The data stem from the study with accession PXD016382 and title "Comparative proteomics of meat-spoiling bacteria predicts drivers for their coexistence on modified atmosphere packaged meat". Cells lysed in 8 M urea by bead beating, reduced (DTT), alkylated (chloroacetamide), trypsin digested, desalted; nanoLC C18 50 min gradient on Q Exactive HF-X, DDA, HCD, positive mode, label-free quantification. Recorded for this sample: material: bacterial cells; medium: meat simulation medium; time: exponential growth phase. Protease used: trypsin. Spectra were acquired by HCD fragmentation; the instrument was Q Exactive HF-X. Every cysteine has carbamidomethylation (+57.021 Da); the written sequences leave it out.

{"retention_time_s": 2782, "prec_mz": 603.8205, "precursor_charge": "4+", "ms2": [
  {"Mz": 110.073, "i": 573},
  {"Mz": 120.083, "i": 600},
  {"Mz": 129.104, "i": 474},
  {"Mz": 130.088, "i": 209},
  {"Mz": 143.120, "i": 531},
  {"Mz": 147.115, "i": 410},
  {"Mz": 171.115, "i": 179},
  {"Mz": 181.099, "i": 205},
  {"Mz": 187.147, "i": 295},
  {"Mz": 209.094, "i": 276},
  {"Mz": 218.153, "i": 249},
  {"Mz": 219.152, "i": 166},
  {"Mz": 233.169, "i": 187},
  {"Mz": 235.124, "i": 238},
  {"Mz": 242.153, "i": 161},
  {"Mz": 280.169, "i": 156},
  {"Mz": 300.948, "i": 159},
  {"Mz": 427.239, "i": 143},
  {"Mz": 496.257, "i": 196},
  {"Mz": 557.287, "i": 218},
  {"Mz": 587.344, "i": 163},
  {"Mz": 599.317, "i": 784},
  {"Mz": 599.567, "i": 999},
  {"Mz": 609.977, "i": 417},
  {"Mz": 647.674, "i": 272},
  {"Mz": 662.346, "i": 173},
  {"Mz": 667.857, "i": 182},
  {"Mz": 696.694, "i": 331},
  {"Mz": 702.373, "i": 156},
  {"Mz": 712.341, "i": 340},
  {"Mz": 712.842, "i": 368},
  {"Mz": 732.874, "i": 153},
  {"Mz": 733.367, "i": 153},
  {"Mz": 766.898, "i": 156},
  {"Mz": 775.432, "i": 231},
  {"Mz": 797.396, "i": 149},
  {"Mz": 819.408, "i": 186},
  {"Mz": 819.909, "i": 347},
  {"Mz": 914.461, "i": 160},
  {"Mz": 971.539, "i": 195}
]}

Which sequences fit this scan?
QPVFITGHEIQSYHLEDTVAK
Confidence: 99%
Runners-up: none

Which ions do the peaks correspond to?
y_1 147.115; y_2 218.153; y_6 662.346; y_7 775.432; y_12(2+) 702.373; y_13(2+) 766.898; y_14(3+) 557.287; y_16(2+) 914.461; y_16(3+) 609.977; y_17(3+) 647.674; y_18(3+) 696.694; y_1-H2O 129.104; y_1-NH3 130.088; b_2-NH3 209.094; b_9-H2O(2+) 496.257; parent-H2O(4+) 599.317; parent-NH3(4+) 599.567; internal VA-CO 143.120; internal VA 171.115; internal IQ 242.153; imm H 110.073; imm F 120.083

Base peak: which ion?
The peak at m/z 599.567 comes from parent-NH3(4+), that is, the whole peptide after loss of ammonia.